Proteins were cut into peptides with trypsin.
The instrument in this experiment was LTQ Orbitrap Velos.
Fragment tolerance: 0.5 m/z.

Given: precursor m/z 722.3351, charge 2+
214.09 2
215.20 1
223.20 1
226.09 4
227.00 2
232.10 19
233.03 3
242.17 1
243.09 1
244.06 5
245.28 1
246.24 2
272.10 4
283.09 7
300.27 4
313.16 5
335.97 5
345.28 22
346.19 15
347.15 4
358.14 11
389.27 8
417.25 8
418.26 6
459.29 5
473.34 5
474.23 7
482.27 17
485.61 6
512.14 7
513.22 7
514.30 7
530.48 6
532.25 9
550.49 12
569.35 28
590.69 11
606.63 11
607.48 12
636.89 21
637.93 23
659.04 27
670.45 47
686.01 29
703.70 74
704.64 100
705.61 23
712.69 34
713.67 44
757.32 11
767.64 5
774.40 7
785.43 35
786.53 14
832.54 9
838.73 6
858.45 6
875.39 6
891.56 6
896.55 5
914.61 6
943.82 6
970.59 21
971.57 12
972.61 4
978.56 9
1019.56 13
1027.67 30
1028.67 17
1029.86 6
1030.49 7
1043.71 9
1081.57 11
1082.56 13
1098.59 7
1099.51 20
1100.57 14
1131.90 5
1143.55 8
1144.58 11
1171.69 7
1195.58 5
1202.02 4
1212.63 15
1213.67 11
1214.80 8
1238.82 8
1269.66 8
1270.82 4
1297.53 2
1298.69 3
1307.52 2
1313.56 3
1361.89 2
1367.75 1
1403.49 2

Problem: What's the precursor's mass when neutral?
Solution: The calculation (m/z − 1.00728) × 2 returns 1442.656 Da.

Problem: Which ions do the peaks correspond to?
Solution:
- 232.10: y2 +GR
- 345.28: y3 +L
- 482.27: y4 +H
- 569.35: y5 +S
- 670.45: y6 +T
- 785.43: y7 +D
- 970.59: y9 +GQ
- 1027.67: y10 +G
- 1098.59: y11 +A
- 346.19: b3 +[-17.0265]-QSF
- 417.25: b4 +A
- 474.23: b5 +G
- 774.40: b8 +GQD
- 875.39: b9 +T
- 1099.51: b11 +SH
- 1212.63: b12 +L
- 1269.66: b13 +G
- 896.55: y8-17
- 513.22: b6-18
- 757.32: b8-17
- 858.45: b9-17
- 1082.56: b11-17
- 1195.58: b12-17
- 389.27: a4
- 1081.57: y11-17 or b11-18
- 713.67: p-18^2
- 786.53: y7 M+1
- 971.57: y9 M+1
- 1028.67: y10 M+1
- 1100.57: b11 M+1
- 1213.67: b12 M+1
- 1270.82: b13 M+1

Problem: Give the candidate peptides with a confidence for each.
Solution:
1. [-17.0265]-QSFAGGQDTSHLGR | 0.99

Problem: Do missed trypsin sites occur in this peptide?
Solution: No, none.